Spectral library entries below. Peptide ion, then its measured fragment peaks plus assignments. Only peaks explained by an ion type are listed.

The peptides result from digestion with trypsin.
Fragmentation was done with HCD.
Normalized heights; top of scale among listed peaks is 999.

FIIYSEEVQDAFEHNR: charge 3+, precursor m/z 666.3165
110.072 537 imm. H
120.081 999 imm. F
136.076 677 imm. Y
158.093 65 y1-NH3
175.120 329 y1
200.140 57 int VQ-CO
217.082 105 int SE
228.136 51 int VQ
233.166 555 a2
244.094 48 int QD
249.161 239 int IY-CO
261.161 255 b2
277.156 123 int IY
289.164 60 y2
346.128 96 int SEE
426.223 97 y3
555.265 81 y4
702.336 79 y5
730.831 48 y12^2
735.379 50 b6-H2O
773.368 155 y6
812.368 49 y13^2
888.399 184 y7
999.423 63 y8-NH3
1016.454 194 y8
1115.527 131 y9
1244.565 59 y10
1460.649 74 y12
Conf.: 0.99

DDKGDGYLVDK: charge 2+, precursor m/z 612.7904
129.103 999 y1-H2O
130.087 166 y1-NH3
136.076 51 imm. Y
147.113 307 y1
203.067 41 a2
221.093 26 int GY
231.062 27 b2
244.131 106 y2-H2O
262.141 474 y2
301.153 24 int DKG
328.188 18 int LVD
334.177 47 int GYL
336.120 28 int DGY
341.148 34 b3-H2O
359.159 18 b3
361.210 185 y3
393.142 49 int GDGY
398.167 26 b4-H2O
416.180 43 b4
449.203 21 int DGYL
474.294 81 y4
489.253 31 y9-NH3^2
497.766 148 y9^2
531.208 66 b5
555.280 78 y10^2
588.231 17 b6
603.786 35 precursor-H2O^2
604.283 36 precursor-NH3^2
637.360 17 y5
694.381 106 y6
723.294 33 a7
751.293 93 b7
809.407 74 y7
836.380 40 a8
846.371 32 b8-H2O
848.427 37 y8-H2O
864.376 79 b8
866.429 400 y8
935.456 18 a9
963.438 29 b9
994.521 33 y9
1078.472 21 b10
Conf.: 0.99

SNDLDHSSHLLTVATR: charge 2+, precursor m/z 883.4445
110.072 548 imm. H
158.093 74 y1-NH3
175.120 427 y1
201.123 80 int TV
202.083 179 b2
225.099 170 int HS
276.167 91 y2
317.111 580 b3
347.205 301 y3
446.275 162 y4
545.220 106 b5
547.322 395 y5
602.338 196 y11-H2O^2
611.342 641 y11^2
651.816 125 b12-H2O^2
652.308 86 b12-NH3^2
654.285 236 a6
660.409 415 y6
668.857 211 y12^2
682.281 344 b6
725.401 289 y13^2
751.305 89 b7-H2O
769.312 188 b7
773.493 347 y7
782.912 110 y14^2
874.444 476 precursor-H2O^2
910.552 424 y8
975.391 70 b9-H2O
993.405 164 b9
997.584 660 y9
1084.616 999 y10
1106.491 156 b10
1219.574 112 b11
1221.674 347 y11
1302.617 69 b12-H2O
1336.701 320 y12
Conf.: 0.99

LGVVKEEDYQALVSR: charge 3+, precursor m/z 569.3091
136.076 999 imm. Y
143.119 596 a2
171.113 396 b2
175.120 613 y1
245.128 146 y2-NH3
262.151 120 y2
270.183 118 b3
305.184 148 b6-NH3^2
361.221 208 y3
456.295 385 y4-H2O
474.306 277 y4
545.343 650 y5
656.378 114 y6-NH3
673.403 168 y6
870.463 201 b8
Conf.: 0.99